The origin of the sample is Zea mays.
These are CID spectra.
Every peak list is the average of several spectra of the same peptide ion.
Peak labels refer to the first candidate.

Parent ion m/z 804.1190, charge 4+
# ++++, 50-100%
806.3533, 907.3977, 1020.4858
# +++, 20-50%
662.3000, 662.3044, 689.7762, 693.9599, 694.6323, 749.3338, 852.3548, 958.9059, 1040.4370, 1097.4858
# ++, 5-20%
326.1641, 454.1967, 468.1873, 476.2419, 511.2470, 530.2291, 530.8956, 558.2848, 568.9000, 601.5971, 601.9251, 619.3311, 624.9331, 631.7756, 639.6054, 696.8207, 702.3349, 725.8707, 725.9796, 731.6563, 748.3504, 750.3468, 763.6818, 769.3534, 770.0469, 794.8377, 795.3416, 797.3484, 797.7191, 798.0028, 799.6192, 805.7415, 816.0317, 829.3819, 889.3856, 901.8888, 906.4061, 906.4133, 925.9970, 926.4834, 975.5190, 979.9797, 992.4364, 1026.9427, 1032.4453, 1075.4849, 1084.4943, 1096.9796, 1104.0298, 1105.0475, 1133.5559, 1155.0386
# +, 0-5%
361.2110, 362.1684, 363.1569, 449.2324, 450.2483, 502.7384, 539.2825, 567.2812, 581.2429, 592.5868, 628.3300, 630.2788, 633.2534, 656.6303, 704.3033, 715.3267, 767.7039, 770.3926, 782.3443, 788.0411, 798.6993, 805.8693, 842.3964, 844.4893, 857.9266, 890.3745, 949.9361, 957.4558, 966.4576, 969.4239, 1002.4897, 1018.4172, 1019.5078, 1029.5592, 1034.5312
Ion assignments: y8 (806.3533), y10 (1020.4858), y9 (907.3977), y7 (749.3338), b12++ (689.7762), b15++ (852.3548), b19++ (1097.4858), y6 (662.3044), b16++ (901.8888), b14+++ (530.2291), y11 (1133.5559), y9-H2O (889.3856), prec-H2O++++ (799.6192), b14++ isotope (795.3416), internal-PLD (326.1641), y4 (476.2419), b16+++ (601.5971), y7 isotope (750.3468), y9++ (454.1967), y11-H2O++ (558.2848), b14++ (794.8377), b5 (468.1873), y9-NH3 (890.3745), y3 (361.2110), b7 (704.3033), y11++ (567.2812), y18-H2O++ (966.4576), y10-H2O (1002.4897)
Potential peptides:
- AHSGDVHC[Carbamidomethyl]VDWNPLDVN[Deamidated]YILTGSADN[Deamidated]SVR 99%
Mods: carbamidomethylation on C8, deamidation on N17 and deamidation on N26; Cleavages seen: 14 of 28; Stretches of unproven order: A1-D5, V6-H7, C8-N12, P13-L14, N17-Y18, A24-D25, S27-R29